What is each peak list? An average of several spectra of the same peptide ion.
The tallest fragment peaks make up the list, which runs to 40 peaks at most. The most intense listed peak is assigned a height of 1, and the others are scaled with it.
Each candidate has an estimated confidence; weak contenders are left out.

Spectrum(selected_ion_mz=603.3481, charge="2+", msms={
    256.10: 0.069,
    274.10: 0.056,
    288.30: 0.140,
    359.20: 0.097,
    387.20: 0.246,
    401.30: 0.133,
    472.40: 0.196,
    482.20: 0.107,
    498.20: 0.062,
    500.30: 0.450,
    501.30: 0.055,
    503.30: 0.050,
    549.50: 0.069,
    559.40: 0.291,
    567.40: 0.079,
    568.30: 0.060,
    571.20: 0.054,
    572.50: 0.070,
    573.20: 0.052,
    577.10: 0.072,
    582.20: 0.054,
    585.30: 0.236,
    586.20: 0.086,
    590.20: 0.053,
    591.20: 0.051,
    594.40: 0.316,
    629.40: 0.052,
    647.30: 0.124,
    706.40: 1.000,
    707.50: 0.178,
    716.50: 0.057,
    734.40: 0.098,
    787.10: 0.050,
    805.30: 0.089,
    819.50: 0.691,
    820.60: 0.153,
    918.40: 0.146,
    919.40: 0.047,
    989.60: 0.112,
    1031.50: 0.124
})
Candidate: DTGLIFSALLR
Assignment confidence: 0.99
Modified residues: none
Calculated mass: 1204.6816 Da
Intensity explained: 82%
Bonds covered: 9 of 10
Species: Schizosaccharomyces pombe
Order not shown by the fragments: D1-T2
Explained peaks: y2+ 288.30; y3+ 401.30; y4+ 472.40; y5+ 559.40; y6+ 706.40; y7+ 819.50; y9+ 989.60; b3+ 274.10; b4+ 387.20; b5+ 500.30; b6+ 647.30; b7+ 734.40; b8+ 805.30; b9+ 918.40; b10+ 1031.50; b3-H2O+ 256.10; b5-H2O+ 482.20; b6-H2O+ 629.40; b7-H2O+ 716.50; a4+ 359.20; parent-H2O++ 594.40; b5+ isotope 501.30; y6+ isotope 707.50; y7+ isotope 820.60; b9+ isotope 919.40

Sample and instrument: Sample origin: Schizosaccharomyces pombe. Fragmentation mode: CID. MS2 resolution: low (0.5 m/z tolerance).